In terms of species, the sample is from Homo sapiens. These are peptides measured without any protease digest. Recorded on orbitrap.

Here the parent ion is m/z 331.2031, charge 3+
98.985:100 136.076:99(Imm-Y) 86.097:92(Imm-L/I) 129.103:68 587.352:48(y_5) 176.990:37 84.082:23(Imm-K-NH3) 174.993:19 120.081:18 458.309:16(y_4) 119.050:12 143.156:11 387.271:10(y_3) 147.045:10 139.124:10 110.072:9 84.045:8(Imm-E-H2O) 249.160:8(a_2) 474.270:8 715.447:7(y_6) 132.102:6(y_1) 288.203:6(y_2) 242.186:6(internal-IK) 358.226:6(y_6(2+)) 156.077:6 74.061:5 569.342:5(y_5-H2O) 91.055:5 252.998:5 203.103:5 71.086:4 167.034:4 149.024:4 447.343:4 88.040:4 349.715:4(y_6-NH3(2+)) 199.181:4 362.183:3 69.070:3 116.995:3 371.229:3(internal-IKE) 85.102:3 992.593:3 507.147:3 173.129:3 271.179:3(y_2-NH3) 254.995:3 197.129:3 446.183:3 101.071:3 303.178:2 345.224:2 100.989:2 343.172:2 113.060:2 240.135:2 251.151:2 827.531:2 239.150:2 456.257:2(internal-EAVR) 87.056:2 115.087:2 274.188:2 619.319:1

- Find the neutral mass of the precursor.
  First m/z − 1.00728, then × 3: 990.587 Da.

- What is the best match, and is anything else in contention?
  YIKEAVRL
Probability: 99%
Could also be: nothing close

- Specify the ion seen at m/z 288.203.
  The signal at m/z 288.203 corresponds to y_2, namely the last 2 residues (RL), charge 1+.

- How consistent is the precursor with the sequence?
  The m/z should be 331.2027 in theory, so the error is +1.3 ppm.